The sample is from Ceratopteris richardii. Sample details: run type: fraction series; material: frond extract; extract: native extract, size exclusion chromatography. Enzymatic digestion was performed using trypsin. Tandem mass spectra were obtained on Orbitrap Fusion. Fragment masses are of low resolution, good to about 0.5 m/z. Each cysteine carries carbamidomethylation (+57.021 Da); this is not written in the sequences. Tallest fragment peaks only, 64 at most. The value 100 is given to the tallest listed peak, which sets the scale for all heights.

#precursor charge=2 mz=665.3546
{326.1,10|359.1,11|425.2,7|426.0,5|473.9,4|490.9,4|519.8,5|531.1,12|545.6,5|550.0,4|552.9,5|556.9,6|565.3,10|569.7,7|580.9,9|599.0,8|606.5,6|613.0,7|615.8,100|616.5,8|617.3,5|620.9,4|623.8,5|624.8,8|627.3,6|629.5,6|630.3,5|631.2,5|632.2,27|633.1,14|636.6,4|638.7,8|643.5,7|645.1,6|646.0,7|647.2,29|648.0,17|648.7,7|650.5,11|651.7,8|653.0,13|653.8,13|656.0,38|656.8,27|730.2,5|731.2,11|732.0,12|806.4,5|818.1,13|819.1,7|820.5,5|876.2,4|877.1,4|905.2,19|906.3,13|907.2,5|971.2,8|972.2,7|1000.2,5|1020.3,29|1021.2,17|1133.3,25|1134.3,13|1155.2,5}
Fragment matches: 359.1 y3, 473.9 y4, 531.1 y5, 632.2 y6, 731.2 y7, 818.1 y8, 905.2 y9, 1020.3 y10, 1133.3 y11, 615.8 y12^2, 425.2 b4, 599.0 b6, 971.2 b10, 656.0 parent-H2O^2, 633.1 y6 iso1, 819.1 y8 iso1, 906.3 y9 iso1, 1021.2 y10 iso1, 1134.3 y11 iso1
Top hit: VPIDSSVTGDAIR (confidence 0.99)
Molecular formula: C56H96N16O21; Mass error: +0.8 ppm; Explained intensity: 52%; Cleavages seen: 10 of 12; Source protein: Probable alanine--tRNA ligase, chloroplastic (KP509_20G012400, A0A8T2SG54); Taxon: Ceratopteris richardii